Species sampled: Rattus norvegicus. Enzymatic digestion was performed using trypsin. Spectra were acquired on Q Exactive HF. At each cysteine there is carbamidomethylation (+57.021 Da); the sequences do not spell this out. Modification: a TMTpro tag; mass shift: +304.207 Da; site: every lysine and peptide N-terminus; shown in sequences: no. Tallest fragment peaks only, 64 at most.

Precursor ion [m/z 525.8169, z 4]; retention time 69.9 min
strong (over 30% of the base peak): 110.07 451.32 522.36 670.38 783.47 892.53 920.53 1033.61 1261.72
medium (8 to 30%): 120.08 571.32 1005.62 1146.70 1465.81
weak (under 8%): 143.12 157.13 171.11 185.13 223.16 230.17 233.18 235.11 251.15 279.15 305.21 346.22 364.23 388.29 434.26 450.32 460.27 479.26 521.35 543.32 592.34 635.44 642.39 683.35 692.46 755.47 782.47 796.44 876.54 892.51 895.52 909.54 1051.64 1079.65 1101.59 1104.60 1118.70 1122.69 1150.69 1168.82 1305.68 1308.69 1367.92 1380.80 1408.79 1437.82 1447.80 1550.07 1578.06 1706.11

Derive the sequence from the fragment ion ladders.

With m/z 525.8169 and charge 4+, the precursor has a neutral mass of 2099.238 Da.

y ladder (C-terminus first), start = water + proton (19.018):
y1 451.32: +432.30 = K(+304.21)
y2 522.36: +71.04 = A
y3 635.44: +113.08 = L/I
y4 692.46: +57.02 = G
Spacing between the final y ion and MH+: 1407.79 = a stretch that the mass alone does not identify

b series | from N-terminus | start H+ (1.007):
b1 434.26: +433.25 = E with the terminal +304.21
b2 571.32: +137.06 = H
b3 670.38: +99.06 = V
b4 783.47: +113.09 = L/I
b5 920.53: +137.06 = H
b6 1033.61: +113.08 = L/I
b7 1146.70: +113.09 = L/I
b8 1261.72: +115.02 = D
b9 1408.79: +147.07 = F
b10 1465.81: +57.02 = G
Taking water and the last b ion from MH+ leaves 616.43 = a stretch that the mass alone does not identify

This spectrum was matched to EHVIHIIDFGLAK, which has a computed mass of 2099.239 Da. The mass differences alone cannot distinguish L from I.

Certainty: firm
Fragment assignments: 110.07 imm H; 120.08 imm F; 143.12 int(GL-CO); 157.13 int(LA-CO); 171.11 int(GL); 185.13 int(LA); 223.16 int(IH-CO); 251.15 int(IH); 305.21 cleaved tag; 364.23 int(IHI); 434.26 b1; 451.32 y1; 479.26 int(HIID); 522.36 y2; 543.32 a2; 571.32 b2; 635.44 y3; 642.39 a3; 670.38 b3; 692.46 y4; 755.47 a4; 783.47 b4; 892.53 a5; 920.53 b5; 1005.62 a6; 1033.61 b6; 1118.70 a7; 1146.70 b7; 1261.72 b8; 1380.80 a9; 1408.79 b9; 1437.82 a10; 1447.80 b10-H2O; 1465.81 b10